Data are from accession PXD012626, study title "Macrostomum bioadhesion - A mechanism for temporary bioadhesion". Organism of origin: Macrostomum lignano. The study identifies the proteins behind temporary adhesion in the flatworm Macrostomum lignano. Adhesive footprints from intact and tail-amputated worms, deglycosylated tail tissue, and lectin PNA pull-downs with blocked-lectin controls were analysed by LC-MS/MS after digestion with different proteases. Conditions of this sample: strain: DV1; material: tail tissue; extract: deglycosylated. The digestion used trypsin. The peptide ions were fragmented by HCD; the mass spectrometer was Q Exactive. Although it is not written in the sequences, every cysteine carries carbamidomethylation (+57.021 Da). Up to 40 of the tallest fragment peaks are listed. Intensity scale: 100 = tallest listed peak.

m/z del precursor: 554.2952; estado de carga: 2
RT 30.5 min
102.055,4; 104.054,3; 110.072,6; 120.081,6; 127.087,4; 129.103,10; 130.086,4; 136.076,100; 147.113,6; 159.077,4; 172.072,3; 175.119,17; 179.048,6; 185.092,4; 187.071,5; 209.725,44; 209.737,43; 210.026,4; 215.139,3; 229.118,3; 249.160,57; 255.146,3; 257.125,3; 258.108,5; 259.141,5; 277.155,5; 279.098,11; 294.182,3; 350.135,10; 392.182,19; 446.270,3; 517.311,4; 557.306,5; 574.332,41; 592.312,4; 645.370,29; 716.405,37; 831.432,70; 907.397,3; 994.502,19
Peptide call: IYDAAGAGLTR
Certainty: 0.50
Close rivals: LYDAAGAGLTR (prob. 0.50)
The I/L forms fit the peaks equally well.
Neutral mass: 1106.576 Da
Peak annotations (top candidate):
ion	m/z
y1	175.12
y4	446.27
y5	517.31
y6	574.33
y7	645.37
y8	716.41
y9	831.43
y10	994.50
b2	277.16
b3	392.18
y6-NH3	557.31
b2-H2O	259.14
a2	249.16
internal DA-CO	159.08
internal DA	187.07
internal LT	215.14
internal AGAG	257.13
internal DAA	258.11
internal YD	279.10
internal YDA	350.14
immonium Y	136.08